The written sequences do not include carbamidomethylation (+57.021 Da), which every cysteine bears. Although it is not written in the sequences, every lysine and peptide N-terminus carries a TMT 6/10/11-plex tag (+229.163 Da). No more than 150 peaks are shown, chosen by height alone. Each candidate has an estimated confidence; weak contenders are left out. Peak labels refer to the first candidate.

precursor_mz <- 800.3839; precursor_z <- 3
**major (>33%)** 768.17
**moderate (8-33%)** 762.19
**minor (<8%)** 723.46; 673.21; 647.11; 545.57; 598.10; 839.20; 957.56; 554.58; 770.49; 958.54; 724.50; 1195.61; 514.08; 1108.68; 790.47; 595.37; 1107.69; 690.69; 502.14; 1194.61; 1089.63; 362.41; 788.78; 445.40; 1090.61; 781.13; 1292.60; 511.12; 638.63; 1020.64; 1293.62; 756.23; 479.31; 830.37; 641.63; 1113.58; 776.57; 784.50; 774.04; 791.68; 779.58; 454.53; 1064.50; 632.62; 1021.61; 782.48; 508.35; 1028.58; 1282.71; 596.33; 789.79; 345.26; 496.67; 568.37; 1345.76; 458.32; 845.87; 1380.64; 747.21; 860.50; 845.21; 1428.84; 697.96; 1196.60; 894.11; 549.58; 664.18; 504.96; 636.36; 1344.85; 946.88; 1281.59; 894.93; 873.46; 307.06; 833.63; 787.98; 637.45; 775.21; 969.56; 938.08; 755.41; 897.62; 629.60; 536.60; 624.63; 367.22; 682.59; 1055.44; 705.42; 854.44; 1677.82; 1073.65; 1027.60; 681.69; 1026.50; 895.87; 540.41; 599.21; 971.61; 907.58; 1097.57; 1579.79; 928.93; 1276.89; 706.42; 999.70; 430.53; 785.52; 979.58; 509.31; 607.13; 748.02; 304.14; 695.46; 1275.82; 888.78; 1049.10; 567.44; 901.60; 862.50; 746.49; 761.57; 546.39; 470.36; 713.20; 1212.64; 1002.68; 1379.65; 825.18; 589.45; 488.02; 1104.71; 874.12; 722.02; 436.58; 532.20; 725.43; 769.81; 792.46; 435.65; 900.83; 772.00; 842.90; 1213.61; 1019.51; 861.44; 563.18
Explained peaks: 514.08 [y9-H3PO4²⁺], 595.37 [b3], 596.33 [b3+i], 647.11 [y11²⁺], 673.21 [b11-H3PO4²⁺], 762.19 [b12-NH3²⁺], 768.17 [p-H3PO4³⁺], 770.49 [b12²⁺], 957.56 [y8], 1107.69 [b8], 1195.61 [y10], 1196.60 [y10+i]
Candidates, best first:
- DLHQPSLSPAS[Phospho]PHSQGFER - 95%
Mods: phosphorylation on S11
Formula: C98[13C]4H157N29[15N]O35P
Monoisotopic mass: 2398.1270 Da
Share of listed intensity explained: 55%
Backbone bonds with an ion: 5 of 18
Organism: Homo sapiens
Order not shown by the fragments: D1-H3, Q4-S8, A10-S11, H13-R19

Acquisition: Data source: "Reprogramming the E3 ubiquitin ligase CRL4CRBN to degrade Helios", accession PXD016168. Source organism: Homo sapiens. The sample: run type: fraction series; strain: Jurkat; material: cells; health: T-cell acute lymphoblastic leukemia cell line; time: 4 hours; tmt channels: vehicle (DMSO) x3, ALV1 1 µM, ALV2 1 µM; fraction: 12. Digestion: trypsin. The spectra come from Orbitrap Fusion Lumos, and fragmentation was by CID. The fragment scans are low resolution (about ±0.5 m/z).